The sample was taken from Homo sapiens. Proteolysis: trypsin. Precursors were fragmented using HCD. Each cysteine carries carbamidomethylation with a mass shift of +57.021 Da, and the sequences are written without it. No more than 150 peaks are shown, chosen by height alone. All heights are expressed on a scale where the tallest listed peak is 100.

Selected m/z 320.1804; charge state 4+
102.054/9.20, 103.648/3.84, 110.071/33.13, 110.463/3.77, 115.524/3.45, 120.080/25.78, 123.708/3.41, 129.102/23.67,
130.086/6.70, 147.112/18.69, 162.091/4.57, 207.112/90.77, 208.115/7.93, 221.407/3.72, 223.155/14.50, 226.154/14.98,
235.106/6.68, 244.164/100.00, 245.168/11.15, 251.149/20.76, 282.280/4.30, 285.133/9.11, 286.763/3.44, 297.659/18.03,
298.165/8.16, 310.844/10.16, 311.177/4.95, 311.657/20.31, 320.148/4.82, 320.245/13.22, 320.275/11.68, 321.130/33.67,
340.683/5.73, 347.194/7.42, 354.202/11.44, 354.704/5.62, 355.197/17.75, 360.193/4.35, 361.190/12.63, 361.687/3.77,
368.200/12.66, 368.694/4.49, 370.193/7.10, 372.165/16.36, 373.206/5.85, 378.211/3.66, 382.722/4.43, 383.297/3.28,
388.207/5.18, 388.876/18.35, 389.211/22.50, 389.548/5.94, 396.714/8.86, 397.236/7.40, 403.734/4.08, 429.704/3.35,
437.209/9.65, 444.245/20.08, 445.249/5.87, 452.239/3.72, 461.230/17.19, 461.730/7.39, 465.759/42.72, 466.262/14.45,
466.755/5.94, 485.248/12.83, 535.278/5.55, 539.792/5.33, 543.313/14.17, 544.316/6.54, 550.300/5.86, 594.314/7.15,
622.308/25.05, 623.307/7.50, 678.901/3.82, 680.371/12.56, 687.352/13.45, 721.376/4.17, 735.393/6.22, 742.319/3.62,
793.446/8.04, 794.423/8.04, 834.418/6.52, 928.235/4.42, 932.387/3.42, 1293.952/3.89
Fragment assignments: 147.112 y1 +K, 244.164 y2 +P, 373.206 y3 +E, 444.245 y4 +A, 543.313 y5 +V, 680.371 y6 +H, 340.683 y6^2, 793.446 y7 +L, 397.236 y7^2, 465.759 y8^2 +H, 310.844 y8^3, 388.876 y10^3 +SF, 485.248 b4, 735.393 b6 +LH, 368.200 b6^2, 129.102 y1-H2O, 130.086 y1-NH3, 226.154 y2-H2O, 355.197 y3-H2O, 207.112 internal SF-CO, 223.155 internal HL-CO, 235.106 internal SF, 251.149 internal HL, 285.133 internal FH, 372.165 internal SFH, 388.207 internal HLH, 535.278 internal FHLH, 102.054 Imm-E, 110.071 Imm-H, 120.080 Imm-F, 208.115 internal SF-CO isotope, 245.168 y2 isotope, 311.177 y8^3 isotope, 389.211 y10^3 isotope, 389.548 y10^3 2nd isotope, 445.249 y4 isotope, 466.262 y8^2 isotope, 544.316 y5 isotope
ID: LSFHLHVAEPK (confidence 0.99)
Monoisotopic mass: 1276.6928 Da
Precursor mass error: -0.2 ppm
Backbone bonds with an ion: 9 of 10
From protein: Obscurin (OBSCN, Q5VST9)
Protein's organism: Homo sapiens
Measured neutral mass: 1276.692 Da